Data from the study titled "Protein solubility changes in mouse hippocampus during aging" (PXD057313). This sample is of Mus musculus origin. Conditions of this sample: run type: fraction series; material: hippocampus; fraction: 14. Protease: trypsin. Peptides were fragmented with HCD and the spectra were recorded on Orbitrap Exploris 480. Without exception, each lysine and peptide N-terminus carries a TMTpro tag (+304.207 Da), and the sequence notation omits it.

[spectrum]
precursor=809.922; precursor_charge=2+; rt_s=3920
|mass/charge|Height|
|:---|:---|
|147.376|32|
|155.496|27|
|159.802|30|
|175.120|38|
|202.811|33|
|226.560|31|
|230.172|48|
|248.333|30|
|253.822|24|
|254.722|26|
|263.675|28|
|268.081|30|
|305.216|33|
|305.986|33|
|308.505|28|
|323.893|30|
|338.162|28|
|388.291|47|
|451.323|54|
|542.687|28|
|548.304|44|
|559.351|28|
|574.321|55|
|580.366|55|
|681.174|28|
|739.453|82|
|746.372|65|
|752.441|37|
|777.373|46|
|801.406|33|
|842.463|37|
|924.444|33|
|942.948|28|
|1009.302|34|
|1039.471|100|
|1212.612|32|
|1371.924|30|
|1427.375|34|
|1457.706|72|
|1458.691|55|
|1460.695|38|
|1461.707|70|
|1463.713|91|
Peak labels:
mz,ion
451.323,y1 +K
580.366,y2 +E
842.463,y4 +FD
548.304,b2 +NE
777.373,b4 +ND
924.444,b5 +F
1039.471,b6 +D
801.406,prec-NH3++
305.216,tag ion
Peptide candidates: {"NENDFDEK": "98%"}
Mods: only the fixed ones | Protein's organism: Mus musculus | Measured neutral mass: 1617.829 Da | Order taken from the database: N1-E2, N3-D4